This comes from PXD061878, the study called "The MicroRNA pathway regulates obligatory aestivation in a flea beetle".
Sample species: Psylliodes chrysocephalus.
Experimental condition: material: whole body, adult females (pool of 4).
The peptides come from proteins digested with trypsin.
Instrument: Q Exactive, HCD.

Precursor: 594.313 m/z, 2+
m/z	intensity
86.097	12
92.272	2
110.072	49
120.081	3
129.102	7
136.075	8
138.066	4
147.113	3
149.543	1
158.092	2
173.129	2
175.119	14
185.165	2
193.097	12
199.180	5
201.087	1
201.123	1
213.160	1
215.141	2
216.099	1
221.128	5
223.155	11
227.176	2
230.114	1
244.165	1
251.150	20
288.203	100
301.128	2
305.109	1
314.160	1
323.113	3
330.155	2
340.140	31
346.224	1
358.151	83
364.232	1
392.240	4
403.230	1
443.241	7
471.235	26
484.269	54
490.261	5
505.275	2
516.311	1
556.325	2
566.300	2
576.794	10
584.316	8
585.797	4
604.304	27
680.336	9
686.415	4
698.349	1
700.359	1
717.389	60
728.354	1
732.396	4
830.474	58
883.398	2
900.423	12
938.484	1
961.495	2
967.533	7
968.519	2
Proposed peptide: GYHLLNSDLR (99%)
Modifications: none
Formula: C52H82N16O16
Monoisotopic mass: 1186.6095 Da
Intensity explained: 88%
Cleavages seen: 8 of 9
Protein: Sarcosine dehydrogenase (PSYICH_LOCUS4877, A0A9P0GBV2)
Location: 742-751
Neutral mass: 1186.611 Da
Order taken from the database: G1-Y2
Fragment annotation:
86.097	12	immonium L/I
92.272	2	?
110.072	49	immonium H
120.081	3	?
129.102	7	?
136.075	8	immonium Y
138.066	4	?
147.113	3	?
149.543	1	?
158.092	2	y1-NH3
173.129	2	?
175.119	14	y1
185.165	2	?
193.097	12	a2
199.180	5	internal LL-CO
201.087	1	?
201.123	1	?
213.160	1	?
215.141	2	?
216.099	1	?
221.128	5	?
223.155	11	internal HL-CO
227.176	2	internal LL
230.114	1	?
244.165	1	?
251.150	20	internal HL
288.203	100	y2
301.128	2	internal YH
305.109	1	?
314.160	1	?
323.113	3	?
330.155	2	a3
340.140	31	b3-H2O
346.224	1	?
358.151	83	b3
364.232	1	internal HLL
392.240	4	?
403.230	1	y3
443.241	7	a4
471.235	26	b4
484.269	54	y8^2
490.261	5	y4
505.275	2	?
516.311	1	?
556.325	2	a5
566.300	2	?
576.794	10	?
584.316	8	b5
585.797	4	prec-NH3^2
604.304	27	y5
680.336	9	?
686.415	4	?
698.349	1	?
700.359	1	y6-NH3
717.389	60	y6
728.354	1	?
732.396	4	?
830.474	58	y7
883.398	2	b8-NH3
900.423	12	b8
938.484	1	?
961.495	2	?
967.533	7	y8
968.519	2	?